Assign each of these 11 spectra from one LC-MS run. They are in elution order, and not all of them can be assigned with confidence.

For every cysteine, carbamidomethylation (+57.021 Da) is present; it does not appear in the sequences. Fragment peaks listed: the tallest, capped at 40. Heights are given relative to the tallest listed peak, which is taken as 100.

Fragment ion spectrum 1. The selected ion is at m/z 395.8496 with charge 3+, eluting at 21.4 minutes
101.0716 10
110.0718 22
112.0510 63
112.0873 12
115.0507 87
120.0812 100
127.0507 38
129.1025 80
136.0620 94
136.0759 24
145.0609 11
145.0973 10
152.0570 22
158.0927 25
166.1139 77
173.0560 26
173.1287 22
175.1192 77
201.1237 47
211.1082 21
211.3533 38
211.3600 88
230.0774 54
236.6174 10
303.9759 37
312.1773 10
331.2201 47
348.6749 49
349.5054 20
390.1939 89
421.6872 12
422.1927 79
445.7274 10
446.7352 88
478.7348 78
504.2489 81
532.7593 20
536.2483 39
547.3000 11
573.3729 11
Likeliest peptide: GGDLM(+31.99)AYDRR, strong, 85%
Ions assigned:
| m/z | ion |
|---|---|
| 175.1192 | y1+ |
| 331.2201 | y2+ |
| 166.1139 | y2++ |
| 422.1927 | y6++ |
| 478.7348 | y7++ |
| 536.2483 | y8++ |
| 115.0507 | b2+ |
| 230.0774 | b3+ |
| 158.0927 | y1-NH3+ |
| 112.0873 | imm(R-NH3) |
| 136.0759 | imm(Y) |

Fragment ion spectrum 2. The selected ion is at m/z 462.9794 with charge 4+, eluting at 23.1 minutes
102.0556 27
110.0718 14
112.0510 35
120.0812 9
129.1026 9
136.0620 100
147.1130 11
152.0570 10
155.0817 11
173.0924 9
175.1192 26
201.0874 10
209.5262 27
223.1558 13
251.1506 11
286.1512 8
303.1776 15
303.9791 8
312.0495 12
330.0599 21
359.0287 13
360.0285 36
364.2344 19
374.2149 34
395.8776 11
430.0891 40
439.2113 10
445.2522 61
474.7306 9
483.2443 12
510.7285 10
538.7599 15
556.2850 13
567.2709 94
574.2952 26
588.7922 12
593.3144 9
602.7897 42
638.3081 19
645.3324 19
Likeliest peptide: unidentified

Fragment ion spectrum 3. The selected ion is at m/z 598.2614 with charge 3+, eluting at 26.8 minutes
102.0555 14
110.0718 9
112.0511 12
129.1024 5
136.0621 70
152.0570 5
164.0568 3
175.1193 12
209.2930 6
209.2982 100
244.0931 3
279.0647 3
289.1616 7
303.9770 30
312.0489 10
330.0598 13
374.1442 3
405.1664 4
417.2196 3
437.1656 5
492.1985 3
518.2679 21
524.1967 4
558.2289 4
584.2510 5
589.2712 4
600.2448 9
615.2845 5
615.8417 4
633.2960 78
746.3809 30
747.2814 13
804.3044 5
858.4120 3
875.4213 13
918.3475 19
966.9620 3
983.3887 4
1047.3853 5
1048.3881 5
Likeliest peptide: HM(+31.99)ALDM(+15.99)GNEIDTQNR, strong, 85%
Ions assigned:
| m/z | ion |
|---|---|
| 175.1193 | y1+ |
| 289.1616 | y2+ |
| 417.2196 | y3+ |
| 518.2679 | y4+ |
| 633.2960 | y5+ |
| 746.3809 | y6+ |
| 875.4213 | y7+ |
| 600.2448 | b5+ |
| 747.2814 | b6+ |
| 374.1442 | b6++ |
| 804.3044 | b7+ |
| 918.3475 | b8+ |
| 1047.3853 | b9+ |
| 524.1967 | b9++ |
| 615.2845 | y5-H2O+ |
| 983.3887 | b9-CH4SO+ |
| 244.0931 | internal NE |
| 102.0555 | imm(E) |
| 110.0718 | imm(H) |
| 1048.3881 | b9+ 13C |

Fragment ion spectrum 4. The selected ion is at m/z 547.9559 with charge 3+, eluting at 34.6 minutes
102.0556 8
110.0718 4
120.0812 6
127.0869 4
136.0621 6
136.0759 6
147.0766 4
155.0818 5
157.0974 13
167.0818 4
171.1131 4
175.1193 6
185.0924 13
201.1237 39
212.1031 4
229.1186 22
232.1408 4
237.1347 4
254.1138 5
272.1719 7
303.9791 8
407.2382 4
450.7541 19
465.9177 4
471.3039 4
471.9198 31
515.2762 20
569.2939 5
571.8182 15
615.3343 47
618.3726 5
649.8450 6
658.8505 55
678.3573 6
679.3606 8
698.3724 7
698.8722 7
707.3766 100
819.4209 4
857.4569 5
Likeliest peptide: VEPSSLESSPGLGR(+14.02)GR, moderate, 80%
Ions assigned:
| m/z | ion |
|---|---|
| 175.1193 | y1+ |
| 232.1408 | y2+ |
| 407.2382 | y8++ |
| 450.7541 | y9++ |
| 515.2762 | y10++ |
| 571.8182 | y11++ |
| 615.3343 | y12++ |
| 658.8505 | y13++ |
| 707.3766 | y14++ |
| 471.9198 | y14+++ |
| 229.1186 | b2+ |
| 649.8450 | y13-H2O++ |
| 698.3724 | y14-H2O++ |
| 201.1237 | a2+ |
| 127.0869 | internal PG-CO |
| 155.0818 | internal PG |
| 157.0974 | internal PS-CO |
| 167.0818 | internal PS-H2O |
| 171.1131 | internal GL |
| 185.0924 | internal PS |
| 102.0556 | imm(E) |
| 698.8722 | y14-H2O++ 13C |

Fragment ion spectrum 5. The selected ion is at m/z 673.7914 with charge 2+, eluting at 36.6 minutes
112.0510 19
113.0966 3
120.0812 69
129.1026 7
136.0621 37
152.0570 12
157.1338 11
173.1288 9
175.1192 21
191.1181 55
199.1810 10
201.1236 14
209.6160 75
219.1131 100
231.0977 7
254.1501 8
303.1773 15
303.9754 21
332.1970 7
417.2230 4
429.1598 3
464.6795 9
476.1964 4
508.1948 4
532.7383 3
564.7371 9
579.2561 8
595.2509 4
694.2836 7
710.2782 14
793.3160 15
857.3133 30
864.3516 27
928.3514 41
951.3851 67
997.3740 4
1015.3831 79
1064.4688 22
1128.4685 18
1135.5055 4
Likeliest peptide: FALSAM(+15.99)DM(+31.99)EQR, strong, 90%
Ions assigned:
| m/z | ion |
|---|---|
| 175.1192 | y1+ |
| 303.1773 | y2+ |
| 595.2509 | y4+ |
| 710.2782 | y5+ |
| 857.3133 | y6+ |
| 429.1598 | y6++ |
| 928.3514 | y7+ |
| 464.6795 | y7++ |
| 1015.3831 | y8+ |
| 508.1948 | y8++ |
| 1128.4685 | y9+ |
| 564.7371 | y9++ |
| 219.1131 | b2+ |
| 332.1970 | b3+ |
| 793.3160 | y6-CH4SO+ |
| 864.3516 | y7-CH4SO+ |
| 951.3851 | y8-CH4SO+ |
| 997.3740 | y8-H2O+ |
| 476.1964 | y8-CH4SO++ |
| 1064.4688 | y9-CH4SO+ |
| 532.7383 | y9-CH4SO++ |
| 1135.5055 | y10-CH4SO+ |
| 191.1181 | a2+ |
| 173.1288 | internal LS-CO |
| 201.1236 | internal LS |
| 120.0812 | imm(F) |

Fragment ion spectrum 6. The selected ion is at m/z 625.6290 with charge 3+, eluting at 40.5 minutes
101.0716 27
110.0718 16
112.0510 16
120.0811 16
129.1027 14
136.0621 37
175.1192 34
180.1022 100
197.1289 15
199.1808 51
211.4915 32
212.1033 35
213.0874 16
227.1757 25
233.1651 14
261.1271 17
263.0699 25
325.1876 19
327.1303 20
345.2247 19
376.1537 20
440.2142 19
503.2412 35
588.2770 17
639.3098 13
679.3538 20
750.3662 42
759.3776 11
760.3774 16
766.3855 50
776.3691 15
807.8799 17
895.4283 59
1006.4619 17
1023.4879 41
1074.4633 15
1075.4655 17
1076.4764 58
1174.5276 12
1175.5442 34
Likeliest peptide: none found

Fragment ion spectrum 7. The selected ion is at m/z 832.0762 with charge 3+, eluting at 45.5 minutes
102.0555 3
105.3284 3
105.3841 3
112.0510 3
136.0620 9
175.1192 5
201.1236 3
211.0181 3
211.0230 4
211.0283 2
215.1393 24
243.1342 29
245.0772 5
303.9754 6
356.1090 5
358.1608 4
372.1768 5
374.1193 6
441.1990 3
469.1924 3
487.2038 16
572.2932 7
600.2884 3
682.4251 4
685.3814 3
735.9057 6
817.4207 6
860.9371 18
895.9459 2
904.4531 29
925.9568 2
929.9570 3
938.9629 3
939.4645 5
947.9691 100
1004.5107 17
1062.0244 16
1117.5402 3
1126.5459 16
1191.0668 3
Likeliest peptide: LEEDISSSM(+31.99)TNSTAASRPPVTLR, strong, 90%
Ions assigned:
| m/z | ion |
|---|---|
| 175.1192 | y1+ |
| 682.4251 | y6+ |
| 685.3814 | y13++ |
| 735.9057 | y14++ |
| 817.4207 | y15++ |
| 860.9371 | y16++ |
| 904.4531 | y17++ |
| 947.9691 | y18++ |
| 1004.5107 | y19++ |
| 1062.0244 | y20++ |
| 1126.5459 | y21++ |
| 1191.0668 | y22++ |
| 243.1342 | b2+ |
| 372.1768 | b3+ |
| 487.2038 | b4+ |
| 600.2884 | b5+ |
| 895.9459 | y17-NH3++ |
| 938.9629 | y18-H2O++ |
| 939.4645 | y18-NH3++ |
| 1117.5402 | y21-H2O++ |
| 469.1924 | b4-H2O+ |
| 215.1393 | a2+ |
| 572.2932 | a5+ |
| 201.1236 | internal IS |
| 245.0772 | internal ED |
| 356.1090 | internal EED-H2O |
| 358.1608 | internal EDI |
| 374.1193 | internal EED |
| 102.0555 | imm(E) |

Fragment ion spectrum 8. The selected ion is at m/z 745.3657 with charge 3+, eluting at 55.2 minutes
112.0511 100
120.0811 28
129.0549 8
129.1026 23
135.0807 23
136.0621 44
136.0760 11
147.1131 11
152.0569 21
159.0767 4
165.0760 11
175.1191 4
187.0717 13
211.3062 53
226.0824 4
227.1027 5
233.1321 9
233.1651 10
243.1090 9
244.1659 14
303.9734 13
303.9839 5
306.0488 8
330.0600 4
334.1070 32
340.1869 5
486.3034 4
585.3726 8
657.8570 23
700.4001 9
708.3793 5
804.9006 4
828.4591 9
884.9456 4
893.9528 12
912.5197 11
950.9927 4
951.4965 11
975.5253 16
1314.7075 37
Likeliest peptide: DAM(+15.99)LENQTPELFQDVNKPK at M+1, strong, 85%
Ions assigned:
| m/z | ion |
|---|---|
| 147.1131 | y1+ |
| 244.1659 | y2+ |
| 486.3034 | y4+ |
| 585.3726 | y5+ |
| 700.4001 | y6+ |
| 828.4591 | y7+ |
| 975.5253 | y8+ |
| 1314.7075 | y11+ |
| 657.8570 | y11++ |
| 708.3793 | y12++ |
| 893.9528 | y15++ |
| 187.0717 | b2+ |
| 334.1070 | b3+ |
| 129.1026 | y1-H2O+ |
| 884.9456 | y15-H2O++ |
| 159.0767 | a2+ |
| 340.1869 | internal PEL |
| 120.0811 | imm(F) |

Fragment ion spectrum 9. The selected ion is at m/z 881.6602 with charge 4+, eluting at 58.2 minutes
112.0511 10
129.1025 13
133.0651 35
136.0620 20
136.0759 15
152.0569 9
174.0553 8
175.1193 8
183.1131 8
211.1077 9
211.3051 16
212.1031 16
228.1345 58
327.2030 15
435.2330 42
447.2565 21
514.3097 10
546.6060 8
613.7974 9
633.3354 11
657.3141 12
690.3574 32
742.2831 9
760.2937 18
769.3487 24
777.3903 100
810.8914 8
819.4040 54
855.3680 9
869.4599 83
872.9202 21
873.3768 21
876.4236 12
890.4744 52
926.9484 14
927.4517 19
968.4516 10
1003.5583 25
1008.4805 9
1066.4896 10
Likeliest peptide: LNVFKNDQDTW(+31.99)DYTNPNLSGQGDPGSNPNKR, very weak, 30%
Ions assigned:
| m/z | ion |
|---|---|
| 175.1193 | y1+ |
| 514.3097 | y4+ |
| 869.4599 | y8+ |
| 435.2330 | y8++ |
| 613.7974 | y12++ |
| 657.3141 | y13++ |
| 819.4040 | y16++ |
| 546.6060 | y16+++ |
| 876.4236 | y17++ |
| 926.9484 | y18++ |
| 1008.4805 | y19++ |
| 228.1345 | b2+ |
| 327.2030 | b3+ |
| 810.8914 | y16-NH3++ |
| 211.1077 | b2-NH3+ |
| 212.1031 | internal NP |
| 136.0759 | imm(Y) |
| 927.4517 | y18++ 13C |

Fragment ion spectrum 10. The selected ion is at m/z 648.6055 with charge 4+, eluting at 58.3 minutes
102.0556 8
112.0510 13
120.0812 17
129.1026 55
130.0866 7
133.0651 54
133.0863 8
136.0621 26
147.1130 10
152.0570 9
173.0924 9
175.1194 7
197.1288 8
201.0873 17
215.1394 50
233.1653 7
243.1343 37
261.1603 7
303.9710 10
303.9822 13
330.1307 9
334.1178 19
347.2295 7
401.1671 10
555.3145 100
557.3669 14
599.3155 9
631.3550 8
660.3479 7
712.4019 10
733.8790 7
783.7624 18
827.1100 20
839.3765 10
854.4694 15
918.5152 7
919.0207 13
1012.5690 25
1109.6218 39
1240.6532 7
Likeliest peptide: IEAEEAIKGLN(+0.98)GQKPPGATEPITVK, moderate, 75% or IEAEEAIKGLNGQ(+0.98)KPPGATEPITVK, very weak, 15%
Localization is not certain.
Ions assigned for the first candidate:
| m/z | ion |
|---|---|
| 147.1130 | y1+ |
| 347.2295 | y3+ |
| 557.3669 | y5+ |
| 1012.5690 | y10+ |
| 1109.6218 | y11+ |
| 555.3145 | y11++ |
| 854.4694 | y17++ |
| 918.5152 | y18++ |
| 783.7624 | y23+++ |
| 243.1343 | b2+ |
| 129.1026 | y1-H2O+ |
| 130.0866 | y1-NH3+ |
| 215.1394 | a2+ |
| 173.0924 | internal AT |
| 201.0873 | internal EA |
| 330.1307 | internal EAE |
| 401.1671 | internal AEEA |
| 102.0556 | imm(E) |
| 919.0207 | y18++ 13C |

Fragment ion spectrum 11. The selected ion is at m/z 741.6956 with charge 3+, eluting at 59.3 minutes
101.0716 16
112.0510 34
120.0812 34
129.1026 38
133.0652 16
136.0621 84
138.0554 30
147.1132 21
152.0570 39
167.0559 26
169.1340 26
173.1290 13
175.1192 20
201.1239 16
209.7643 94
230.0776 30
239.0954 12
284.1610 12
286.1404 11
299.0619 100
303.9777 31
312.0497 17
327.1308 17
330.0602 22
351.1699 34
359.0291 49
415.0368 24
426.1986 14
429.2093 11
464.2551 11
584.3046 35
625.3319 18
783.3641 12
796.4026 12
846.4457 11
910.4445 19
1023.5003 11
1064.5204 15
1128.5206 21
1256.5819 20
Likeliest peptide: DNPVSAQAAIQSMNGFQIGM(+15.99)K, very strong, 99%
Ions assigned:
| m/z | ion |
|---|---|
| 147.1132 | y1+ |
| 351.1699 | y3+ |
| 464.2551 | y4+ |
| 796.4026 | y7+ |
| 910.4445 | y8+ |
| 1128.5206 | y10+ |
| 1256.5819 | y11+ |
| 230.0776 | b2+ |
| 327.1308 | b3+ |
| 426.1986 | b4+ |
| 783.3641 | b8+ |
| 129.1026 | y1-H2O+ |
| 846.4457 | y8-CH4SO+ |
| 1064.5204 | y10-CH4SO+ |
| 284.1610 | internal PVS |
| 101.0716 | imm(Q) |
| 120.0812 | imm(F) |

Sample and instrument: Organism(s): Mus musculus. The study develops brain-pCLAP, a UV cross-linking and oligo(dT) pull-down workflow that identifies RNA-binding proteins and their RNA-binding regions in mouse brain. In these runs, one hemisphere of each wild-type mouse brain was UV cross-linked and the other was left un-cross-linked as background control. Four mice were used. Experimental condition: material: brain hemisphere dissociated cells; genotype: wild type (R6/2 littermate); treatment: UV cross-linked (254 nm); extract: oligo(dT) pull-down of RNA-bound peptides; method: Q Exactive HF, C18 nanoLC, DDA. For digestion, trypsin was used. Precursor fragmentation: HCD.